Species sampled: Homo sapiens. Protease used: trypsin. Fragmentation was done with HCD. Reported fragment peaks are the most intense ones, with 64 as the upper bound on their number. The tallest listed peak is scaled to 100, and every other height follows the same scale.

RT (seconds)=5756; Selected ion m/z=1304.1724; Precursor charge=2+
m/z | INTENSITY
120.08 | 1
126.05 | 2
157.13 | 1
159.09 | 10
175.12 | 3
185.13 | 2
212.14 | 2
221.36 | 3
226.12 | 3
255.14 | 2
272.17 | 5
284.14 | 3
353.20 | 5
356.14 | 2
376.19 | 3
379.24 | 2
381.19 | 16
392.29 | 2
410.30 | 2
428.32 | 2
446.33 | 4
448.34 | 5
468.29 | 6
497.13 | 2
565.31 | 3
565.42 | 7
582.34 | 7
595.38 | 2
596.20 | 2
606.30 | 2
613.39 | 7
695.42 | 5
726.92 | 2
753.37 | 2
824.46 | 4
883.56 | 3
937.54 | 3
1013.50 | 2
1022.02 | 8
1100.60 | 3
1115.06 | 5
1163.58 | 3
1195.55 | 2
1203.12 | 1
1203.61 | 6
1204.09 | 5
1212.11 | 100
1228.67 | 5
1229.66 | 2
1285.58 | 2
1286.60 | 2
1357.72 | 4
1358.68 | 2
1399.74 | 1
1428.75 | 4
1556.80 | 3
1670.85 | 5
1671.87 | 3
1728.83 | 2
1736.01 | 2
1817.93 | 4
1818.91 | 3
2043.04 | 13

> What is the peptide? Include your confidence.
ALPPWPQFNQAEQYLEINPVPR
Conf.: 99%

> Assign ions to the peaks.
175.12	y1
272.17	y2
468.29	y4
582.34	y5
695.42	y6
824.46	y7
937.54	y8
1100.60	y9
1228.67	y10
1357.72	y11
1428.75	y12
1556.80	y13
1670.85	y14
1817.93	y15
2043.04	y17
1022.02	y17++
1115.06	y18++
1163.58	y19++
1212.11	y20++
185.13	b2
379.24	b4
565.31	b5
255.14	y2-NH3
1013.50	y17-NH3++
1203.12	y20-H2O++
1203.61	y20-NH3++
157.13	a2
226.12	int(PQ)
284.14	int(PW)
381.19	int(PPW)
606.30	int(PPWPQ)
753.37	int(PPWPQF)
120.08	imm F
159.09	imm W

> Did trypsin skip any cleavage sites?
The peptide contains none.